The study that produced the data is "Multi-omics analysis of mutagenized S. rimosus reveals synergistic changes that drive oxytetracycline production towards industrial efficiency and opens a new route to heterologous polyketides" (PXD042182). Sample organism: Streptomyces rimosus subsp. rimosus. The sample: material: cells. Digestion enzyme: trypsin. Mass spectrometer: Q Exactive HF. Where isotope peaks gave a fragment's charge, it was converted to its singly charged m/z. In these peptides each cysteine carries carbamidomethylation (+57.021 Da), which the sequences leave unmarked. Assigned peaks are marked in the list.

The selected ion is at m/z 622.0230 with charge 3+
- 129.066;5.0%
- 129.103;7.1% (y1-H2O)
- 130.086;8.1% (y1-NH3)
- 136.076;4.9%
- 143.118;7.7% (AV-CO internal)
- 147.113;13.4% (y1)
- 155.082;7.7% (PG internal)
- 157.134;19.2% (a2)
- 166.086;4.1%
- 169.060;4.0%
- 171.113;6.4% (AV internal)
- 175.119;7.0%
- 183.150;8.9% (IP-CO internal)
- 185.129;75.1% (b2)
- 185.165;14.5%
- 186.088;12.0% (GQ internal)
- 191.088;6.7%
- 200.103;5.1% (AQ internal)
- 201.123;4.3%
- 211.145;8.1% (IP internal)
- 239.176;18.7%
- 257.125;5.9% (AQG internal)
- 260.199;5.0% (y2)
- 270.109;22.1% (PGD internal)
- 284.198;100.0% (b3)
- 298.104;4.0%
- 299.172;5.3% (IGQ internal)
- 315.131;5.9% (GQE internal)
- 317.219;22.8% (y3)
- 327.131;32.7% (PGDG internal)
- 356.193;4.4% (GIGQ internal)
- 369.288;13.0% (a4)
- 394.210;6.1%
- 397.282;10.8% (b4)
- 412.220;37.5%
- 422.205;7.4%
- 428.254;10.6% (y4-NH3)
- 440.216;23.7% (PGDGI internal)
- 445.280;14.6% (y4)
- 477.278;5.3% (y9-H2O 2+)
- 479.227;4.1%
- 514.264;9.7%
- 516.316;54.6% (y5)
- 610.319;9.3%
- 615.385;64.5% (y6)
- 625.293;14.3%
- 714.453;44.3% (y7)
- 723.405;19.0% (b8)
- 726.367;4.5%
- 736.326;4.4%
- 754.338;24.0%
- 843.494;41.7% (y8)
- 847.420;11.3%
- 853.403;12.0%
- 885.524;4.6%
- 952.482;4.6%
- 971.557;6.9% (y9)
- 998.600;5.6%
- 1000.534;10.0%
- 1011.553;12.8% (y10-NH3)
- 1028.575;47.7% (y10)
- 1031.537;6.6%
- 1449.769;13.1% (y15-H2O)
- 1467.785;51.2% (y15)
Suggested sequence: LAVIPGDGIGQEVVAQGLK (99%)
Elemental formula: C83H142N22O26; Calculated mass: 1863.0466 Da; Share of listed intensity explained: 77%; Bond coverage: 14 of 18; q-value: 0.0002; Source protein: 3-isopropylmalate dehydrogenase (leuB, A0ABY3Z2S9); Location: 7-25; Protein's organism: Streptomyces rimosus; Residues the ladder does not order: L1-A2, P5-G8